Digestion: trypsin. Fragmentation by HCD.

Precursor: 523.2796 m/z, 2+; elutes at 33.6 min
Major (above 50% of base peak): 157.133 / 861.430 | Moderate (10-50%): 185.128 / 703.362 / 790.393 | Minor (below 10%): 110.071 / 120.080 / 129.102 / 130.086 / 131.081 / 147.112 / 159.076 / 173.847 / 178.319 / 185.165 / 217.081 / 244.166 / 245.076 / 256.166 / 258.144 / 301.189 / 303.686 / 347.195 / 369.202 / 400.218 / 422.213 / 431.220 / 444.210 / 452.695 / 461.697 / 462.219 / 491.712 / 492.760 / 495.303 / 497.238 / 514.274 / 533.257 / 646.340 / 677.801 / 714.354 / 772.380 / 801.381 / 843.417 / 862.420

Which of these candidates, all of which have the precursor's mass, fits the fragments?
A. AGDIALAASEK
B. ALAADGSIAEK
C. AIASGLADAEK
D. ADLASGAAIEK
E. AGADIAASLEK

It's C: AIASGLADAEK. Per candidate, the matched b and y ions number 1 for A, 7 for B, 12 for C, 1 for D and 1 for E.

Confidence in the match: secure, 99%
Peak labels: {"y1-H2O": 129.102, "y1-NH3": 130.086, "internal AS-CO": 131.081, "y1": 147.112, "a2": 157.133, "internal AS": 159.076, "b2": 185.128, "b3": 256.166, "y2-H2O": 258.144, "y3": 347.195, "b5": 400.218, "y9-H2O^2": 422.213, "y9^2": 431.220, "y4-H2O": 444.210, "y4": 462.219, "p-H2O^2": 514.274, "y5": 533.257, "y6": 646.340, "y7": 703.362, "y8-H2O": 772.380, "y8": 790.393, "y9-H2O": 843.417, "y9": 861.430}